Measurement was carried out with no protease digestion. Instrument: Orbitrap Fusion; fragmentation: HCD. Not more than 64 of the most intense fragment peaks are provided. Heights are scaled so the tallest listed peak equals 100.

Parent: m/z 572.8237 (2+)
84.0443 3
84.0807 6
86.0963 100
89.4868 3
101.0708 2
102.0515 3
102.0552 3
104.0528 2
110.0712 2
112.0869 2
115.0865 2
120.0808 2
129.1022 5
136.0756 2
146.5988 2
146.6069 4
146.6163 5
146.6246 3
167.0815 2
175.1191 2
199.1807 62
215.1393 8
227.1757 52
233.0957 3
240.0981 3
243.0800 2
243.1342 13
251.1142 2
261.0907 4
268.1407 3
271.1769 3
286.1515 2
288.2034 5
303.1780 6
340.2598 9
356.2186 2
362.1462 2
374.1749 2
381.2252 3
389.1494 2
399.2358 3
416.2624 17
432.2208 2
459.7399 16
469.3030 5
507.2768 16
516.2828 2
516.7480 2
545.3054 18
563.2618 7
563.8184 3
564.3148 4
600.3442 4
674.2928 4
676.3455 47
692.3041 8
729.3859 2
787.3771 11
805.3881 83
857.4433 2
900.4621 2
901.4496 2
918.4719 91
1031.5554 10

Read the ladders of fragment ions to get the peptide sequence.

A neutral mass of 1143.633 Da follows from the precursor at m/z 572.8237 with charge 2+.

y series read C-terminus first; origin at water plus a proton (19.018):
y2 288.2034: +269.1856 = maybe L/I + R; order not shown
y3 416.2624: +128.0590 = Q
y4 545.3054: +129.0430 = E
y5 676.3455: +131.0401 = M
y6 805.3881: +129.0426 = E
y7 918.4719: +113.0838 = L/I
y8 1031.5554: +113.0835 = L/I
MH+ minus the last y ion: 113.08 = L/I

b ions in order from the N-terminus, measured from a proton (1.007):
b2 227.1757: +226.1684 = a mass that would fit L/I + L/I
b3 340.2598: +113.0841 = L/I
b4 469.3030: +129.0432 = E
b5 600.3442: +131.0412 = M
b6 729.3859: +129.0417 = E
b7 857.4433: +128.0574 = Q
Going from the last b ion to the whole peptide (MH+ minus water): 269.19 = maybe L/I + R; order not shown

These singly charged ions give only part of the sequence: LLLEMEQ[gap 269.1856]. Read L as L or I.

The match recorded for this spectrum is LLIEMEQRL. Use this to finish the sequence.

Gap 269.1856 -> RL (269.185)
The whole peptide comes to 1143.632 Da, against 1143.633 measured.

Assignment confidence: almost certain, 99%
Fragment matches:
m/z 288.2034: y(2)
m/z 416.2624: y(3)
m/z 545.3054: y(4)
m/z 676.3455: y(5)
m/z 805.3881: y(6)
m/z 918.4719: y(7)
m/z 459.7399: y(7)(2+)
m/z 1031.5554: y(8)
m/z 516.2828: y(8)(2+)
m/z 227.1757: b(2)
m/z 340.2598: b(3)
m/z 469.3030: b(4)
m/z 600.3442: b(5)
m/z 729.3859: b(6)
m/z 857.4433: b(7)
m/z 507.2768: b(8)(2+)
m/z 271.1769: y(2)-NH3
m/z 399.2358: y(3)-NH3
m/z 787.3771: y(6)-H2O
m/z 900.4621: y(7)-H2O
m/z 901.4496: y(7)-NH3
m/z 199.1807: a(2)
m/z 563.8184: precursor-H2O(2+)
m/z 564.3148: precursor-NH3(2+)
m/z 215.1393: int IE-CO
m/z 233.0957: int EM-CO
m/z 243.0800: int EM-H2O
m/z 243.1342: int IE
m/z 261.0907: int EM
m/z 356.2186: int LIE
m/z 374.1749: int IEM
m/z 389.1494: int MEQ
m/z 84.0443: immonium E-H2O
m/z 86.0963: immonium L/I
m/z 101.0708: immonium Q
m/z 102.0552: immonium E
m/z 104.0528: immonium M
m/z 112.0869: immonium R-NH3